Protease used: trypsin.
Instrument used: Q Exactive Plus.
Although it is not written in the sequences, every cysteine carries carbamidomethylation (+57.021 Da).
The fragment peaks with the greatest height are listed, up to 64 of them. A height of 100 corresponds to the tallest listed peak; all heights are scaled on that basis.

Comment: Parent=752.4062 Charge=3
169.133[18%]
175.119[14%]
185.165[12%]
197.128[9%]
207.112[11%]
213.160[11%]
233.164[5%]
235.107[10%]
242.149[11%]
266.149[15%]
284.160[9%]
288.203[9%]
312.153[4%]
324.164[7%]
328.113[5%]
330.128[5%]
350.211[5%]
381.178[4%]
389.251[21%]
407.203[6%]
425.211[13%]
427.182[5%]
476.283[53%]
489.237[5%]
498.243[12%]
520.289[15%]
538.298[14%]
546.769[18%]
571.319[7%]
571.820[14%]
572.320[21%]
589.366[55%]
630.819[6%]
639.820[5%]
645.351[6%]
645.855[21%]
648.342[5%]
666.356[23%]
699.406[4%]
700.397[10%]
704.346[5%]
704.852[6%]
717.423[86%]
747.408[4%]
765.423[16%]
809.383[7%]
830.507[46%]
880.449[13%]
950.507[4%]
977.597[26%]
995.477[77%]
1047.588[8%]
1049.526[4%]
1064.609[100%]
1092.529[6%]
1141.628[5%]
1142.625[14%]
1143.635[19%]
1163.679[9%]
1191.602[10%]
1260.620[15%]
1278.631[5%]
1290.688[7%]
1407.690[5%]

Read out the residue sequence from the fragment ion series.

The neutral mass of the precursor (m/z 752.4062, 3+) is 2254.197 Da.

Beginning at water plus a proton (19.018), read the y ions from the C-terminus:
y1 175.119: +156.101 = R
y2 288.203: +113.084 = L/I
y3 389.251: +101.048 = T
y4 476.283: +87.032 = S
y5 589.366: +113.083 = L/I
y6 717.423: +128.057 = Q
y7 830.507: +113.084 = L/I
y9 1064.609: +234.102 = possibly A + Y, or F + S, or H + P
y10 1163.679: +99.070 = V
Last y ion to whole peptide (MH+): 1091.53 = a gap (residues unknown)

b series, N-terminal end first, starting from the mass of a proton (1.007):
b ion 324.164: +323.157 = possibly H + W
b ion 425.211: +101.047 = T
b ion 538.298: +113.087 = L/I
b ion 666.356: +128.058 = Q
b ion 765.423: +99.067 = V
b ion 880.449: +115.026 = D
b ion 995.477: +115.028 = D
b ion 1092.529: +97.052 = P
b ion 1191.602: +99.073 = V
b ion 1278.631: +87.029 = S

Given the precursor mass, the b ion at 1278.631 and the y ion at 830.507 break bonds that are 147.07 apart: F

Combined: [323.157 Da]TLQVDDPVSFLQLSTLR. These steps give only the mass of each gap. Mass does not tell L from I, so L stands for either.

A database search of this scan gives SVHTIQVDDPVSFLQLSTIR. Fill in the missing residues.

323.157: SVH, 323.159 by calculation
The peptide's calculated mass is 2254.196 Da.

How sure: 0.99
Fragment assignments: 169.133 = internal PV-CO, 175.119 = y1, 197.128 = internal PV, 207.112 = internal SF-CO, 235.107 = internal SF, 242.149 = internal IQ, 266.149 = internal PVS-H2O, 284.160 = internal PVS, 288.203 = y2, 312.153 = internal DPV, 324.164 = b3, 328.113 = internal DDP, 330.128 = internal VDD, 350.211 = y6-H2O++, 389.251 = y3, 407.203 = b4-H2O, 425.211 = b4, 427.182 = internal VDDP, 476.283 = y4, 489.237 = b9-H2O++, 498.243 = b9++, 520.289 = b5-H2O, 538.298 = b5, 546.769 = b10++, 589.366 = y5, 630.819 = b12-H2O++, 639.820 = b12++, 648.342 = b6-H2O, 666.356 = b6, 700.397 = y6-NH3, 704.346 = b13-H2O++, 704.852 = b13-H2O++ iso1, 717.423 = y6, 747.408 = b7-H2O, 765.423 = b7, 830.507 = y7, 880.449 = b8, 995.477 = b9, 1047.588 = y9-NH3, 1064.609 = y9, 1092.529 = b10, 1163.679 = y10, 1191.602 = b11, 1260.620 = b12-H2O, 1278.631 = b12, 1407.690 = b13-H2O